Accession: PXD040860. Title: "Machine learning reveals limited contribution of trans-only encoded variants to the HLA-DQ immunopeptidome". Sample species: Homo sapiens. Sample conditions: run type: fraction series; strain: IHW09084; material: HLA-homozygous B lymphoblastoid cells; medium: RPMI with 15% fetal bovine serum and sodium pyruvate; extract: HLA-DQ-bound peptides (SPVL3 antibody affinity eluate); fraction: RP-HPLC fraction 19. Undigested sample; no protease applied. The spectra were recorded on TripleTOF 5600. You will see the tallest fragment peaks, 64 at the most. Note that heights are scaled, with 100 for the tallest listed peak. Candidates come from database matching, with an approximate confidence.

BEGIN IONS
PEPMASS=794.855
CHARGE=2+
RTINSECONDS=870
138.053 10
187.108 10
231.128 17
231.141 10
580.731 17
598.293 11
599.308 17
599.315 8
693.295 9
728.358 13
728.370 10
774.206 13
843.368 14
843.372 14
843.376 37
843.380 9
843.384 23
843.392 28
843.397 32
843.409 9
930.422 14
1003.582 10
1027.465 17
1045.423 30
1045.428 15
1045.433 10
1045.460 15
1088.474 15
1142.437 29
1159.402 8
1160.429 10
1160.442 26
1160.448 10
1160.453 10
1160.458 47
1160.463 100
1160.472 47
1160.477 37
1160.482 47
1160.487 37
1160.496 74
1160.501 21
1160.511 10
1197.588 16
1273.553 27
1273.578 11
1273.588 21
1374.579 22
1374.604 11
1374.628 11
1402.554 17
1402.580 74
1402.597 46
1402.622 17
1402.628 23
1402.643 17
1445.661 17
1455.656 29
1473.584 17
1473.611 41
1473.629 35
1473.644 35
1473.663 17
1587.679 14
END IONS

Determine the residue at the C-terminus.
Proline (P)

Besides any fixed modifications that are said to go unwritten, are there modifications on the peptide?
Nope.

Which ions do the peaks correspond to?
187.108,y2
599.315,b5
728.358,b6
843.384,b7
930.422,b8
1160.472,b10
1273.553,b11
1402.597,b12
1473.629,b13
693.295,b12-17^2+
1374.604,a12

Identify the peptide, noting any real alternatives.
1) RVLDDEDSDDLEAP | 0.99